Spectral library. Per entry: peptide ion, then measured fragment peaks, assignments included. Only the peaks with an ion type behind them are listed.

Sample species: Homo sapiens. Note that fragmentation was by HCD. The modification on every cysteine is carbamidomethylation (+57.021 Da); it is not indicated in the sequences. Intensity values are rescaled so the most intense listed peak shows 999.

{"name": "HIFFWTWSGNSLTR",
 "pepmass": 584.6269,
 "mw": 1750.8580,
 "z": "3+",
 "peaks": [
  {"mz": 159.092, "intensity": 967, "annotation": "Imm-W"},
  {"mz": 175.119, "intensity": 105, "annotation": "y1"},
  {"mz": 223.155, "intensity": 243, "annotation": "a2"},
  {"mz": 251.149, "intensity": 257, "annotation": "b2"},
  {"mz": 259.140, "intensity": 25, "annotation": "y2-NH3"},
  {"mz": 276.167, "intensity": 86, "annotation": "y2"},
  {"mz": 288.135, "intensity": 38, "annotation": "int(WT)"},
  {"mz": 380.209, "intensity": 139, "annotation": "b3-H2O"},
  {"mz": 389.250, "intensity": 45, "annotation": "y3"},
  {"mz": 398.219, "intensity": 112, "annotation": "b3"},
  {"mz": 476.281, "intensity": 126, "annotation": "y4"},
  {"mz": 517.292, "intensity": 48, "annotation": "a4"},
  {"mz": 545.286, "intensity": 203, "annotation": "b4"},
  {"mz": 590.325, "intensity": 132, "annotation": "y5"},
  {"mz": 630.316, "intensity": 29, "annotation": "y6-NH3"},
  {"mz": 647.345, "intensity": 639, "annotation": "y6"},
  {"mz": 717.359, "intensity": 120, "annotation": "y7-NH3"},
  {"mz": 731.372, "intensity": 146, "annotation": "b5"},
  {"mz": 734.379, "intensity": 999, "annotation": "y7"},
  {"mz": 789.391, "intensity": 28, "annotation": "b13 2+"},
  {"mz": 814.401, "intensity": 225, "annotation": "b6-H2O"},
  {"mz": 832.402, "intensity": 155, "annotation": "b6"},
  {"mz": 903.439, "intensity": 51, "annotation": "y8-NH3"},
  {"mz": 920.460, "intensity": 394, "annotation": "y8"},
  {"mz": 1021.512, "intensity": 33, "annotation": "y9"},
  {"mz": 1354.670, "intensity": 81, "annotation": "y11"}
]}
ID confidence: near certain

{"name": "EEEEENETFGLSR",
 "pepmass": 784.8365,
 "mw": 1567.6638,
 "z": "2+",
 "peaks": [
  {"mz": 175.119, "intensity": 199, "annotation": "y1"},
  {"mz": 231.097, "intensity": 289, "annotation": "a2"},
  {"mz": 241.081, "intensity": 933, "annotation": "b2-H2O"},
  {"mz": 259.092, "intensity": 697, "annotation": "b2"},
  {"mz": 262.151, "intensity": 478, "annotation": "y2"},
  {"mz": 370.122, "intensity": 446, "annotation": "b3-H2O"},
  {"mz": 375.232, "intensity": 123, "annotation": "y3"},
  {"mz": 388.133, "intensity": 238, "annotation": "b3"},
  {"mz": 432.254, "intensity": 718, "annotation": "y4"},
  {"mz": 499.165, "intensity": 221, "annotation": "b4-H2O"},
  {"mz": 579.325, "intensity": 594, "annotation": "y5"},
  {"mz": 680.370, "intensity": 764, "annotation": "y6"},
  {"mz": 809.413, "intensity": 422, "annotation": "y7"},
  {"mz": 906.429, "intensity": 76, "annotation": "y8-NH3"},
  {"mz": 923.455, "intensity": 999, "annotation": "y8"},
  {"mz": 1035.464, "intensity": 90, "annotation": "y9-NH3"},
  {"mz": 1052.504, "intensity": 726, "annotation": "y9"},
  {"mz": 1181.545, "intensity": 400, "annotation": "y10"},
  {"mz": 1310.577, "intensity": 326, "annotation": "y11"}
]}
ID confidence: near certain